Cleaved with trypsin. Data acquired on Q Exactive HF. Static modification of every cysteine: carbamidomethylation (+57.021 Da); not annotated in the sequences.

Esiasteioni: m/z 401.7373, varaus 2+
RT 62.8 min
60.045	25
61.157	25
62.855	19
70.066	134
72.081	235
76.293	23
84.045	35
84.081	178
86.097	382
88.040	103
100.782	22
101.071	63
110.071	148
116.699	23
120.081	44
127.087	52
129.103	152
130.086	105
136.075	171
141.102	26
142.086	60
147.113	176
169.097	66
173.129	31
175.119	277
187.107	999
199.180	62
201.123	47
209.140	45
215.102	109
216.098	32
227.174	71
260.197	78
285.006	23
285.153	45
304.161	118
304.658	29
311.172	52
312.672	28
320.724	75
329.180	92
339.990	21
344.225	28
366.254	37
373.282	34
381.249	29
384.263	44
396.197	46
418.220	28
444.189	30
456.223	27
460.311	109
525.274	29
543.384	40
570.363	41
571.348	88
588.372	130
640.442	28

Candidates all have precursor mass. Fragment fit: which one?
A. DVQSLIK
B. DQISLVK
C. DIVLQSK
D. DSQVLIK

A = DVQSLIK.

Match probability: 99%
Fragment matches:
y1 147.113
y2 260.197
y3 373.282
y4 460.311
y5 588.372
y6^2 344.225
b2 215.102
y1-H2O 129.103
y1-NH3 130.086
y5-H2O 570.363
y5-NH3 571.348
a1 88.040
a2 187.107
int(SL-CO) 173.129
int(LI-CO) 199.180
int(SL) 201.123
int(QS) 216.098
int(LI) 227.174
int(QSL-H2O) 311.172
int(QSL) 329.180
Imm-S 60.045
Imm-V 72.081
Imm-Q-NH3 84.045
Imm-K-NH3 84.081
Imm-L/I 86.097
Imm-Q 101.071